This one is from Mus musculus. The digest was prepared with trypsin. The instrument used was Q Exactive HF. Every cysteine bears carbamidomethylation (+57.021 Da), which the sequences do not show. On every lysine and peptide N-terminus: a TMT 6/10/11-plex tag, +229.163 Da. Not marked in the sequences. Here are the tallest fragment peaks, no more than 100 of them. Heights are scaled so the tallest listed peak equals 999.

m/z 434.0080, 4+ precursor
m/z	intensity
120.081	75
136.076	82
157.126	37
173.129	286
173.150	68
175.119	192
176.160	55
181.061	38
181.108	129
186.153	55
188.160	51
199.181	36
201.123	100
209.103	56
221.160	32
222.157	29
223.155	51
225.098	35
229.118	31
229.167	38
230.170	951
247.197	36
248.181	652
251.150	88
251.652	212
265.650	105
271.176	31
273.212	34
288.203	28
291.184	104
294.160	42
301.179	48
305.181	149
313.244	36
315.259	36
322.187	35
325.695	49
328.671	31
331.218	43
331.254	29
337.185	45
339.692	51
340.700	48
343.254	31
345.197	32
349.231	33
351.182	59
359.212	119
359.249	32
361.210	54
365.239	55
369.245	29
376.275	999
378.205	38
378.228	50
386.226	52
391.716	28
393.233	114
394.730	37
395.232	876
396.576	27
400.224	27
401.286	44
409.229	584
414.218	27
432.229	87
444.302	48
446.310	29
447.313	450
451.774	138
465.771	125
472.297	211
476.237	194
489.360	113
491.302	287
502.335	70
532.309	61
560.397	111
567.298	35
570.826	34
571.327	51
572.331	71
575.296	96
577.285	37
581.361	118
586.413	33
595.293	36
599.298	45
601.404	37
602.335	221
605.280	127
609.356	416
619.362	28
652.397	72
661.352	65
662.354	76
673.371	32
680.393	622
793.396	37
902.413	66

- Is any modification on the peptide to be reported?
  No, nothing to report.

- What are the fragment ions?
  cleaved tag 230.17 | y3-H2O++ 301.18 | b3++ 305.18 | int(LHA) 322.19 | a1 331.22 | b4++ 340.70 | b1 359.21 | y1-NH3 359.25 | y1 376.28 | b5-H2O++ 400.22 | b5++ 409.23 | a2 444.30 | b6++ 465.77 | b2 472.30 | y2 491.30 | a3 581.36 | y3-NH3 602.34 | b3 609.36 | y3 619.36 | a4 652.40 | y4-NH3 673.37 | b4 680.39

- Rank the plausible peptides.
  ELHAHLLAQDK, 0.99

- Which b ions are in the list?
  b1, b2, b3, b4, b5 and b6.